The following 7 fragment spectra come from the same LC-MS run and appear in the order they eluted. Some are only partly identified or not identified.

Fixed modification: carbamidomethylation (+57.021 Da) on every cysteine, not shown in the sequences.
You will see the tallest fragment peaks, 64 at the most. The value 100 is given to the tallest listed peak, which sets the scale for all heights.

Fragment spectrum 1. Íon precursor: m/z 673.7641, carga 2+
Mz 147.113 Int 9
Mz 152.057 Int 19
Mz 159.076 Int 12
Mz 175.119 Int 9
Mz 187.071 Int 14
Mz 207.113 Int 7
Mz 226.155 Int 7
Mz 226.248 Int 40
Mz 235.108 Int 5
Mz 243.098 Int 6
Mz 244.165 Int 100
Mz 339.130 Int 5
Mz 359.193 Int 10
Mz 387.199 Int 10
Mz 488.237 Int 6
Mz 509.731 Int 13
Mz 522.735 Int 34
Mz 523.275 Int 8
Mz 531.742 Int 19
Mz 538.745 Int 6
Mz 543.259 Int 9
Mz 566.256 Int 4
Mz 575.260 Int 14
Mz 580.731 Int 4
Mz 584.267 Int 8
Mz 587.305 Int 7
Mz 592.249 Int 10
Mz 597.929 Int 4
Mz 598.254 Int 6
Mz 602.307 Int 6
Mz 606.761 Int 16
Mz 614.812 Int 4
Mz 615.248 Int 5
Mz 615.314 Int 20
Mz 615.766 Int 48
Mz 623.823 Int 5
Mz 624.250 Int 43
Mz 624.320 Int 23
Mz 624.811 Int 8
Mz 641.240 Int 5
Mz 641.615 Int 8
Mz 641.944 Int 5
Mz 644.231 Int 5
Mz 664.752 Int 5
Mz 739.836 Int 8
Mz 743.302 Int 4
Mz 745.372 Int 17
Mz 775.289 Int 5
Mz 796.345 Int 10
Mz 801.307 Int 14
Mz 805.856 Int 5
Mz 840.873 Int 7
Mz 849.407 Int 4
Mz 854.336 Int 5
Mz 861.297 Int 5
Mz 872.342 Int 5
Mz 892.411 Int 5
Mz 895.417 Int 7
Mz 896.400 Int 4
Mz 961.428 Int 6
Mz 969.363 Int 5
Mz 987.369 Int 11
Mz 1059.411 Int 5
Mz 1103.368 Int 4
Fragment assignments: 147.113 -> y1+ +K, 244.165 -> y2+ +P, 359.193 -> y3+ +D, 488.237 -> y4+ +E, 587.305 -> y5+ +V, 745.372 -> y7+ +GT, 892.411 -> y8+ +M(ox), 1059.411 -> y9+ +S(ph), 580.731 -> y10++ +T, 187.071 -> b2+ +DA, 1103.368 -> b10+, 226.155 -> y2-H2O+, 961.428 -> y9-H3PO4+, 531.742 -> y10-H3PO4++, 159.076 -> a2+, 664.752 -> parent-H2O++
Putative peptide: DATS(ph)M(ox)GTVEDPK, probability 95%
Monoisotopic mass: 1345.5109 Da | Bond coverage: 9 of 11 | Measured neutral mass: 1345.514 Da | Residues the ladder does not order: D1-A2, G6-T7

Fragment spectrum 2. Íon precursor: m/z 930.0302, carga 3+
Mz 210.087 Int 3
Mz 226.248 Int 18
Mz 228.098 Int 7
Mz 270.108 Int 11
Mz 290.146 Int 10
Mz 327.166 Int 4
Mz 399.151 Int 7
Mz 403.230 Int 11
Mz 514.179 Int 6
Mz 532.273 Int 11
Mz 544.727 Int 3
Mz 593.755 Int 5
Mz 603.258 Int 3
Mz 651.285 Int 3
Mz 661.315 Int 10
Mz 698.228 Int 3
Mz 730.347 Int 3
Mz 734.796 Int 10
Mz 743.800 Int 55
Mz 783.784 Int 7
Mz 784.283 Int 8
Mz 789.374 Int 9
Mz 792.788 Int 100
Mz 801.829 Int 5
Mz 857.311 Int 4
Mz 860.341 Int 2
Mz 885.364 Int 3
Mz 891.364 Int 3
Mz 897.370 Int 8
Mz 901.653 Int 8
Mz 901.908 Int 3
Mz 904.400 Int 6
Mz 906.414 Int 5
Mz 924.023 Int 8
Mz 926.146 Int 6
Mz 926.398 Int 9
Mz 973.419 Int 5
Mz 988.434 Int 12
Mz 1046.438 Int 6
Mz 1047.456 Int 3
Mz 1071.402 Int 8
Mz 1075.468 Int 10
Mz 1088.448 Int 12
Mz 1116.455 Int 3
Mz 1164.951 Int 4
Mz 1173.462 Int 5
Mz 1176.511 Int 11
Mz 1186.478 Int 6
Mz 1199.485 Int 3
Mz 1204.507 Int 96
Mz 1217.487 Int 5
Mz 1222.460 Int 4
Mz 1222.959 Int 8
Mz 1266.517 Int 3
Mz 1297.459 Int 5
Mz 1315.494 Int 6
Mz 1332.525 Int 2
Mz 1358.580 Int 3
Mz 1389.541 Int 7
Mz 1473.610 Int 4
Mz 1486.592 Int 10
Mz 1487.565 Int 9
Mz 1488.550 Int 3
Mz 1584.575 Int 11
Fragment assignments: 290.146 -> y2+ +DR, 403.230 -> y3+ +L, 532.273 -> y4+ +E, 661.315 -> y5+ +E, 789.374 -> y6+ +Q, 904.400 -> y7+ +D, 1071.402 -> y8+ +S(ph), 1584.575 -> y13+, 792.788 -> y13++, 857.311 -> y14++ +E, 1164.951 -> y19++, 1222.460 -> y20++ +D, 730.347 -> b7+, 988.434 -> b9+ +EE, 1075.468 -> b10+ +S, 1204.507 -> b11+ +E, 651.285 -> b12++ +P, 1358.580 -> b13+ +G, 1473.610 -> b14+ +D, 801.829 -> b15++ +E, 973.419 -> y8-H3PO4+, 1088.448 -> y9-H3PO4+, 544.727 -> y9-H3PO4++, 1217.487 -> y10-H3PO4+, 1297.459 -> y10-H2O+, 1332.525 -> y11-H3PO4+, 1389.541 -> y12-H3PO4+, 1486.592 -> y13-H3PO4+, 743.800 -> y13-H3PO4++, 783.784 -> y13-H2O++, 784.283 -> y13-NH3++, 1173.462 -> y20-H3PO4++, 1266.517 -> y22-H3PO4++, 228.098 -> b3-H2O+, 327.166 -> b4-H2O+, 593.755 -> b11-H2O++, 1176.511 -> a11+, 897.370 -> parent-H3PO4+++, 924.023 -> parent-H2O+++, 270.108 -> internal-PGD, 399.151 -> internal-EPGD, 514.179 -> internal-PGDED, 1222.959 -> y20++ isotope
Putative peptide: GTSVDNREESEPGDEDS(ph)DQEELDR, probability 99%
Monoisotopic mass: 2787.0628 Da | Bond coverage: 17 of 23 | Measured neutral mass: 2787.069 Da | Residues the ladder does not order: G1-V4, N6-R7, D23-R24

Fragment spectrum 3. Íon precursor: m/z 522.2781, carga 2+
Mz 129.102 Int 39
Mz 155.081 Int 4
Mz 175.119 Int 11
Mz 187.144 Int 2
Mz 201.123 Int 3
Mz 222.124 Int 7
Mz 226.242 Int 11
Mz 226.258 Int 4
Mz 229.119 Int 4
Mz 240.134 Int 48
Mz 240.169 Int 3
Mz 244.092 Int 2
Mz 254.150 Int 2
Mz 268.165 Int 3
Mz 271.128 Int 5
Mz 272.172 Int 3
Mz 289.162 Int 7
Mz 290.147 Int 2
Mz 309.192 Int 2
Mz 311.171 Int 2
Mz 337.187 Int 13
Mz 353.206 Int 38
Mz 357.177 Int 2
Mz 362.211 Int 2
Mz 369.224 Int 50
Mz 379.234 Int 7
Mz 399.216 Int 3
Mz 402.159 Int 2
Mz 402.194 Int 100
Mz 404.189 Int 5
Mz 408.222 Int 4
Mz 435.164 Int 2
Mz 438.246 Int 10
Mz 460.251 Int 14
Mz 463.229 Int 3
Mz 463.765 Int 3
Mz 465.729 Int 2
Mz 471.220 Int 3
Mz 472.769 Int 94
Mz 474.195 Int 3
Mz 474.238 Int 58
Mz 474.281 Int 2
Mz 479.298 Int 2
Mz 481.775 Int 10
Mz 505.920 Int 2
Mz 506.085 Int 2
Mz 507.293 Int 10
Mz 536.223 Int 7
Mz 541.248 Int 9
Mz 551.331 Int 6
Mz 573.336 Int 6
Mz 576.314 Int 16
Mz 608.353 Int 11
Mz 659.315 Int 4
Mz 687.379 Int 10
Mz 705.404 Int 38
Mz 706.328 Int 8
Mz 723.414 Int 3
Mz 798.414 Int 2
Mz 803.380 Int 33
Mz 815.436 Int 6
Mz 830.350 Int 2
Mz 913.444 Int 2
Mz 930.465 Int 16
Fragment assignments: 175.119 -> y1+ +R, 290.147 -> y2+ +D, 460.251 -> y4+ +GL, 573.336 -> y5+ +L, 687.379 -> y6+ +N, 815.436 -> y7+ +Q, 408.222 -> y7++, 930.465 -> y8+ +D, 229.119 -> b2+ +ID, 357.177 -> b3+ +Q, 471.220 -> b4+ +N, 798.414 -> y7-NH3+, 399.216 -> y7-H2O++, 913.444 -> y8-NH3+, 201.123 -> a2+
Putative peptide: IDQNLGLDR, probability 90%
Monoisotopic mass: 1042.5407 Da | Bond coverage: 7 of 8 | Measured neutral mass: 1042.542 Da | Residues the ladder does not order: G6-L7

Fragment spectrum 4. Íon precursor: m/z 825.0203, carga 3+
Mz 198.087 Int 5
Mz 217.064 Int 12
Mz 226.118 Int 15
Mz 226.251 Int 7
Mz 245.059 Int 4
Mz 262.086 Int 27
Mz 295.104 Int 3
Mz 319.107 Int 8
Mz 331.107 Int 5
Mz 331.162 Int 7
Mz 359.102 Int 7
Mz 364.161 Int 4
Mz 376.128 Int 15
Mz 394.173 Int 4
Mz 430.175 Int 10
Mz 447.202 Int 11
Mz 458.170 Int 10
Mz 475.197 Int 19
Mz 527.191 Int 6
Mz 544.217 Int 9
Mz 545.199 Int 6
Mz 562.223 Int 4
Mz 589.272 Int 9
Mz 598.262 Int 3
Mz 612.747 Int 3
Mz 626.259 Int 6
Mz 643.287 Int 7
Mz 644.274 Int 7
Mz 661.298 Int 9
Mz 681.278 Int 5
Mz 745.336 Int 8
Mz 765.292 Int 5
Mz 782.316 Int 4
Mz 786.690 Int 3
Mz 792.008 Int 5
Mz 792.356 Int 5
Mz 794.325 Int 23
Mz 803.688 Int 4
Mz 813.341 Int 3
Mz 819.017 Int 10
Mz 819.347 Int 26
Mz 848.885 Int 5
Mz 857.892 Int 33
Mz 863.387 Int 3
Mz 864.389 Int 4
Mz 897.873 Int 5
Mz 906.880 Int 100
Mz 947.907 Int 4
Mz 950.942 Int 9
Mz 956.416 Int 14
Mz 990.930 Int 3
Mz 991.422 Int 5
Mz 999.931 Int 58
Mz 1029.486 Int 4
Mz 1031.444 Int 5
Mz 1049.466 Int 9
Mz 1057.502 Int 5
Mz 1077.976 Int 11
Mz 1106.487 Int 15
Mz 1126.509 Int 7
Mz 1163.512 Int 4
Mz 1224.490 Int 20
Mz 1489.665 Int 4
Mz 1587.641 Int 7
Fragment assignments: 331.162 -> y3+ +PQS, 782.316 -> y6+ +QRS(ph), 1224.490 -> y10+, 612.747 -> y10++, 681.278 -> y11++ +H, 1587.641 -> y13+ +PE, 794.325 -> y13++, 906.880 -> y15++ +PQ, 956.416 -> y16++ +V, 999.931 -> y17++ +S, 1049.466 -> y18++ +V, 1077.976 -> y19++ +G, 1106.487 -> y20++ +G, 1163.512 -> y21++ +N, 262.086 -> b2+ +M(ox)N, 319.107 -> b3+ +G, 376.128 -> b4+ +G, 475.197 -> b5+ +V, 562.223 -> b6+ +S, 661.298 -> b7+ +V, 765.292 -> y6-NH3+, 1126.509 -> y10-H3PO4+, 1489.665 -> y13-H3PO4+, 745.336 -> y13-H3PO4++, 857.892 -> y15-H3PO4++, 897.873 -> y15-H2O++, 947.907 -> y16-NH3++, 950.942 -> y17-H3PO4++, 990.930 -> y17-H2O++, 991.422 -> y17-NH3++, 1057.502 -> y20-H3PO4++, 198.087 -> b2-CH4SO+, 245.059 -> b2-NH3+, 359.102 -> b4-NH3+, 458.170 -> b5-NH3+, 544.217 -> b6-H2O+, 545.199 -> b6-NH3+, 643.287 -> b7-H2O+, 644.274 -> b7-NH3+, 447.202 -> a5+, 792.356 -> parent-H3PO4+++, 803.688 -> parent-CH4SO+++, 819.017 -> parent-H2O+++, 819.347 -> parent-NH3+++, 226.118 -> internal-PQ, 364.161 -> internal-PEH, 589.272 -> internal-PQPEH
Putative peptide: M(ox)NGGVSVPQPEHPETDQRS(ph)PQS, probability 98%
Monoisotopic mass: 2472.0377 Da | Bond coverage: 12 of 21 | Measured neutral mass: 2472.039 Da | Residues the ladder does not order: P8-Q9, P10-E11, P13-D16, Q17-S19, P20-S22

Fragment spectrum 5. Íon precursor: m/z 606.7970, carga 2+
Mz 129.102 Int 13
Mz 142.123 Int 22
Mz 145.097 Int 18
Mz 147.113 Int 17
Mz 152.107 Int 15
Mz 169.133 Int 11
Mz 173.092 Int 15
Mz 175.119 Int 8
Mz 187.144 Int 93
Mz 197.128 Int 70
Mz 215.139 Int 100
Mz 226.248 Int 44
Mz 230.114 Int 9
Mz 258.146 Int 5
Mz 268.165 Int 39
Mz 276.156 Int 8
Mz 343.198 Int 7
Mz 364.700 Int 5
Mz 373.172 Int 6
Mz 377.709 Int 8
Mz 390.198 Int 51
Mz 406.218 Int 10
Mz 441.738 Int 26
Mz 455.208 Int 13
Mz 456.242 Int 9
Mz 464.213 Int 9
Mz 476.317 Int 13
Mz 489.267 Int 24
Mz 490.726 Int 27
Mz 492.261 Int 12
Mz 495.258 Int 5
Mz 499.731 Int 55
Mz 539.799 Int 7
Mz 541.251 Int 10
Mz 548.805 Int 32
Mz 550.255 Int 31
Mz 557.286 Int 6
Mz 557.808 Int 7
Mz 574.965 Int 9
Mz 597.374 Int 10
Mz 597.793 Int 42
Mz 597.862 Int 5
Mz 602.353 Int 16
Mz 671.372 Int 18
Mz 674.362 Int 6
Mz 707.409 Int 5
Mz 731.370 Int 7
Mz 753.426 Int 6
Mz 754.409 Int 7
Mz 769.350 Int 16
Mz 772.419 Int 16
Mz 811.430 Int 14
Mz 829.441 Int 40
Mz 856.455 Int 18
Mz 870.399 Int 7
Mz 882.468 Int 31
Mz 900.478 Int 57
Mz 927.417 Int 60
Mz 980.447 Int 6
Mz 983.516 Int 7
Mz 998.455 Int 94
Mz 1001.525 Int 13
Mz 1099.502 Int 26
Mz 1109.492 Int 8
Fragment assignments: 147.113 -> y1+ +K, 276.156 -> y2+ +E, 390.198 -> y3+ +N, 489.267 -> y4+ +V, 602.353 -> y5+ +L, 769.350 -> y6+ +S(ph), 870.399 -> y7+ +T, 927.417 -> y8+ +G, 464.213 -> y8++, 998.455 -> y9+ +A, 499.731 -> y9++, 1099.502 -> y10+ +T, 550.255 -> y10++, 215.139 -> b2+ +LT, 343.198 -> b4+ +AG, 129.102 -> y1-H2O+, 258.146 -> y2-H2O+, 373.172 -> y3-NH3+, 671.372 -> y6-H3PO4+, 772.419 -> y7-H3PO4+, 829.441 -> y8-H3PO4+, 455.208 -> y8-H2O++, 900.478 -> y9-H3PO4+, 980.447 -> y9-H2O+, 490.726 -> y9-H2O++, 1001.525 -> y10-H3PO4+, 541.251 -> y10-H2O++, 197.128 -> b2-H2O+, 268.165 -> b3-H2O+, 187.144 -> a2+, 557.808 -> parent-H3PO4++, 597.793 -> parent-H2O++, 145.097 -> internal-TA-CO, 173.092 -> internal-TA, 230.114 -> internal-TAG, 456.242 -> internal-LVNE
Putative peptide: LTAGTS(ph)LVNEK, probability 98%
Monoisotopic mass: 1211.5799 Da | Bond coverage: 10 of 10 | Measured neutral mass: 1211.579 Da | Residues the ladder does not order: none

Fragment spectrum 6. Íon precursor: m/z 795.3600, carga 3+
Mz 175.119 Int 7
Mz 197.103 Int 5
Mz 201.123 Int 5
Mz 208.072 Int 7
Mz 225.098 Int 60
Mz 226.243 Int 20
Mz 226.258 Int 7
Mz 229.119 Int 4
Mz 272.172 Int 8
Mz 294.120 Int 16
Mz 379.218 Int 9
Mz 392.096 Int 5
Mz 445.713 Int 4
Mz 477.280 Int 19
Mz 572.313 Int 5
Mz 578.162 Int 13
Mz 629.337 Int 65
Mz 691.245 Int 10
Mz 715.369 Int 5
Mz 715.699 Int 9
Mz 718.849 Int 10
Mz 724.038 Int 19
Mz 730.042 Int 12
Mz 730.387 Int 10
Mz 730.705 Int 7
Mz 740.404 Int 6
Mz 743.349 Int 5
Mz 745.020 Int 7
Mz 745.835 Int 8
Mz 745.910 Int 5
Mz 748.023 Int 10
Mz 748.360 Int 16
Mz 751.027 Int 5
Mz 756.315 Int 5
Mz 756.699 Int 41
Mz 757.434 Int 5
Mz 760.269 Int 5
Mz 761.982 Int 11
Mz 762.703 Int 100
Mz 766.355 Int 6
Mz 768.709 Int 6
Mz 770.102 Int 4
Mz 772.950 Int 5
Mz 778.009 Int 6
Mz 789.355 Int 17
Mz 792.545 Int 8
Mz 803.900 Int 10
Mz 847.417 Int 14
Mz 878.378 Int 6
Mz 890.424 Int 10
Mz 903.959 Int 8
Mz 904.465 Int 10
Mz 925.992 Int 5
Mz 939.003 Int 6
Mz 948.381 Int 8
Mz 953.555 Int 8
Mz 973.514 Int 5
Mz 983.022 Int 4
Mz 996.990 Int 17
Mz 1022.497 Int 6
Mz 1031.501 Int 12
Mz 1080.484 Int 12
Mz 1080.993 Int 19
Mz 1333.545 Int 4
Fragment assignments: 175.119 -> y1+ +R, 629.337 -> y6+, 757.434 -> y7+ +K, 379.218 -> y7++, 953.555 -> y9+ +PV, 477.280 -> y9++, 718.849 -> y13++, 803.900 -> y15++ +GL, 847.417 -> y16++ +S, 903.959 -> y17++ +L, 996.990 -> y19++ +GE, 1080.484 -> y20++ +S(ph), 225.098 -> b2+ +SH, 392.096 -> b3+ +S(ph), 578.162 -> b5+ +GE, 691.245 -> b6+ +L, 948.381 -> b9+ +SGL, 878.378 -> b16++, 740.404 -> y7-NH3+, 1031.501 -> y20-H3PO4++, 294.120 -> b3-H3PO4+, 760.269 -> b7-H2O+, 1333.545 -> b13-H3PO4+, 197.103 -> a2+, 762.703 -> parent-H3PO4+++, 789.355 -> parent-H2O+++, 201.123 -> internal-LS, 904.465 -> y17++ isotope, 1080.993 -> y20++ isotope
Putative peptide: SHS(ph)GELSGLSQTS(ph)PVKPGSVNR, probability 65%; alternatively SHS(ph)GELSGLSQT(ph)SPVKPGSVNR, probability 15%; alternatively SHS(ph)GELSGLS(ph)QTSPVKPGSVNR, probability 15%
Measured neutral mass: 2383.058 Da

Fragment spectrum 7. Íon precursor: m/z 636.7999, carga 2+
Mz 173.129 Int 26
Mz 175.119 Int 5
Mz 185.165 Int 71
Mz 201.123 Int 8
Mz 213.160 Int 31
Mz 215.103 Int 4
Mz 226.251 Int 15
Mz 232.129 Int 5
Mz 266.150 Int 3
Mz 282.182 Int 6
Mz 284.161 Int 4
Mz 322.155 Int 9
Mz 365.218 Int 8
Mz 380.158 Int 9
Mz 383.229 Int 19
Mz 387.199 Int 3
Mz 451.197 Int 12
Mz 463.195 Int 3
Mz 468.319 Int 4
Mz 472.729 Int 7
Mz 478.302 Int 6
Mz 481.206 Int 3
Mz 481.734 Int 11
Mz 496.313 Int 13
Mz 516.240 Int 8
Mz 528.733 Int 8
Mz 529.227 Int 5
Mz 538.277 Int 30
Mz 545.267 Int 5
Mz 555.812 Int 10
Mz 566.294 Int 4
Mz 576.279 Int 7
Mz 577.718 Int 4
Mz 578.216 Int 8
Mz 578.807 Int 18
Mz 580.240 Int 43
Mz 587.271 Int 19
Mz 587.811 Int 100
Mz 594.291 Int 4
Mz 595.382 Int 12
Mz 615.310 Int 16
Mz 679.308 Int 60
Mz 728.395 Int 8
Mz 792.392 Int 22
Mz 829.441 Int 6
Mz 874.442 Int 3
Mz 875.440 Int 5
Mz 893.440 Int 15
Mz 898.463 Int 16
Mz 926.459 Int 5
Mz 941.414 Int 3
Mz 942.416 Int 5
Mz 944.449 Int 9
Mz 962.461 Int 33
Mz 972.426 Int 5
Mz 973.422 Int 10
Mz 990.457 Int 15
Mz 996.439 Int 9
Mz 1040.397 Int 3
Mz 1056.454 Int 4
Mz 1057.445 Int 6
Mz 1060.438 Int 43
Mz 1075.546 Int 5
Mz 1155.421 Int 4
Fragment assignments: 175.119 -> y1+ +R, 322.155 -> y2+ +M(ox), 451.197 -> y3+ +E, 580.240 -> y4+ +E, 679.308 -> y5+ +V, 792.392 -> y6+ +L, 893.440 -> y7+ +T, 1060.438 -> y8+ +S(ph), 213.160 -> b2+ +VI, 380.158 -> b3+ +S(ph), 481.206 -> b4+ +T, 594.291 -> b5+ +L, 387.199 -> y3-CH4SO+, 516.240 -> y4-CH4SO+, 615.310 -> y5-CH4SO+, 728.395 -> y6-CH4SO+, 829.441 -> y7-CH4SO+, 962.461 -> y8-H3PO4+, 996.439 -> y8-CH4SO+, 481.734 -> y8-H3PO4++, 1075.546 -> y9-H3PO4+, 538.277 -> y9-H3PO4++, 282.182 -> b3-H3PO4+, 383.229 -> b4-H3PO4+, 463.195 -> b4-H2O+, 496.313 -> b5-H3PO4+, 576.279 -> b5-H2O+, 595.382 -> b6-H3PO4+, 185.165 -> a2+, 566.294 -> a5+, 587.811 -> parent-H3PO4++
Putative peptide: VIS(ph)TLVEEM(ox)R, probability 99%
Monoisotopic mass: 1271.5833 Da | Bond coverage: 8 of 9 | Measured neutral mass: 1271.585 Da | Residues the ladder does not order: V1-I2

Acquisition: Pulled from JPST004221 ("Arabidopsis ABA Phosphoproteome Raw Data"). Sample species: Arabidopsis thaliana. Sample details: strain: Col-0; genotype: wild type; material: root; treatment: abscisic acid (ABA); dose: 50 µM; time: 0 min; extract: phosphopeptide enrichment (HAMMOC). Digestion was done with trypsin. Fragmentation: HCD; instrument: Q Exactive.